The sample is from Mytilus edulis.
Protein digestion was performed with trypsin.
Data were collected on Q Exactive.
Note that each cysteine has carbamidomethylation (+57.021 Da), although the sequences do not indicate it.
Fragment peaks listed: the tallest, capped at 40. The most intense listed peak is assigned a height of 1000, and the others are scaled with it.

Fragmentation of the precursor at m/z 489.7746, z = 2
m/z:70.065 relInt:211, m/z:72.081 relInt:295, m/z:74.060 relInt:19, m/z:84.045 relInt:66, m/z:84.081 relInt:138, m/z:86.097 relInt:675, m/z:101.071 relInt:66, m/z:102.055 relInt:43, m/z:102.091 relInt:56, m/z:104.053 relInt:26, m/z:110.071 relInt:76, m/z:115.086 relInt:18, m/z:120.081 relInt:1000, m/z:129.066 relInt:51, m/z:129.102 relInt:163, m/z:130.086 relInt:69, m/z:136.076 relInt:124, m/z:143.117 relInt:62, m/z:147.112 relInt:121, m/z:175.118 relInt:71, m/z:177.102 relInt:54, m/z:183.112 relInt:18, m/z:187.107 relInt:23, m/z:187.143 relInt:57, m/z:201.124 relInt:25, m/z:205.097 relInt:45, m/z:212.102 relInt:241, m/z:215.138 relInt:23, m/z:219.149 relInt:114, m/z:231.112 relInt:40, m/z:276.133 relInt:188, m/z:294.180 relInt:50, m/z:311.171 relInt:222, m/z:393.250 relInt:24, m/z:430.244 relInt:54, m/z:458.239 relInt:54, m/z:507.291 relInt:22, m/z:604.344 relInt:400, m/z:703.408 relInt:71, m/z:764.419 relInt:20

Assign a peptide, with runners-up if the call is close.
- AGFVPNVFK (prob. 99%)

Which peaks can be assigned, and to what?
ion	m/z
imm(F)	120.08
y5	604.34
imm(V)	72.08
int. PN	212.10
int. VPN	311.17
imm(P)	70.07
b3	276.13
y1-H2O	129.10
imm(K-NH3)	84.08
y1	147.11
y6	703.41
y1-NH3	130.09
a2	101.07
int. GF-CO	177.10
int. FVPN	458.24
b2	129.07
y2	294.18
int. GF	205.10
y3	393.25
y4	507.29

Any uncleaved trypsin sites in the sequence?
Missed sites: 0.

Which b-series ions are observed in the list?
b2 and b3.

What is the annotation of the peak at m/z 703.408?
The ion observed at m/z 703.408 is y6. It represents the last 6 residues (VPNVFK), charge 1+.